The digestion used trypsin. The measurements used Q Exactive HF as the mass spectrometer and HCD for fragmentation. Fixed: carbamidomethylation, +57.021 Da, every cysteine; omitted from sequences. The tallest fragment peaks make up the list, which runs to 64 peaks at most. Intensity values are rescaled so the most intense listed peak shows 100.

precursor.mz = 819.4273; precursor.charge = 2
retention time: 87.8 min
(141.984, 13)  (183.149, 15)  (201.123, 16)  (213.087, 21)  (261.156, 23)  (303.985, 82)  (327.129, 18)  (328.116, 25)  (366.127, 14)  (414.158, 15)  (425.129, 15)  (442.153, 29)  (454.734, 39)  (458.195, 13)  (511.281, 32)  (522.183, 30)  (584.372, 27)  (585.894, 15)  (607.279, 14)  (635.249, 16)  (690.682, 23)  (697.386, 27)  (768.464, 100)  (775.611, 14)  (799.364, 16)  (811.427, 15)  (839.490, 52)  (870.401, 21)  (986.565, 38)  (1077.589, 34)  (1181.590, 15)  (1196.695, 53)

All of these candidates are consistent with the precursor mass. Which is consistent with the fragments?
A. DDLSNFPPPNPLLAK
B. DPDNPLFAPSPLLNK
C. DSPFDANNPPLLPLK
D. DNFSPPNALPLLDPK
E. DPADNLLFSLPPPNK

It's B: DPDNPLFAPSPLLNK. b and y ions matched to peaks: 0 for A, 11 for B, 0 for C, 0 for D and 2 for E.

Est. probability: 0.99
Peaks accounted for:
261.156: y2
584.372: y5
768.464: y7
839.490: y8
986.565: y9
1196.695: y11
213.087: b2
328.116: b3
442.153: b4
799.364: b7
870.401: b8
425.129: b4-NH3
522.183: b5-NH3
327.129: internal PDN